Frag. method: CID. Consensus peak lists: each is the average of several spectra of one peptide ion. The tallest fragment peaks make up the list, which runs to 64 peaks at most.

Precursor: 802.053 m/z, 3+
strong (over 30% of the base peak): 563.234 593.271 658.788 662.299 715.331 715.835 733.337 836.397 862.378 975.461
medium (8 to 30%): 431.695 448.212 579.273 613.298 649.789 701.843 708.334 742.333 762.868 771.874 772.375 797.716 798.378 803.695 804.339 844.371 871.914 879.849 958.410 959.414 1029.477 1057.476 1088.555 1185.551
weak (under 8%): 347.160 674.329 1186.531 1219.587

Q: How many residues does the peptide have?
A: It has 22 residues.

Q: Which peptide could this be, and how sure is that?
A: FGSHLAESEVQMLIEAVDTN(+0.98)GR (confident)

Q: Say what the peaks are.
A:
347.160,y3
448.212,y4
563.234,y5
662.299,y6
733.337,y7
862.378,y8
431.695,y8²⁺
975.461,y9
1088.555,y10
1219.587,y11
674.329,y12²⁺
613.298,b6
742.333,b7
958.410,b9
1057.476,b10
1185.551,b11
593.271,b11²⁺
658.788,b12²⁺
715.331,b13²⁺
771.874,b14²⁺
836.397,b15²⁺
871.914,b16²⁺
1029.477,b19²⁺
844.371,y8-H2O
649.789,b12-H2O²⁺
762.868,b14-H2O²⁺
715.835,b13²⁺ 13C
772.375,b14²⁺ 13C

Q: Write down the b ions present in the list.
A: b6, b7, b9, b10, b11, b12, b13, b14, b15, b16 and b19.

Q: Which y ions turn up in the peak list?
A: y3, y4, y5, y6, y7, y8, y9, y10, y11 and y12.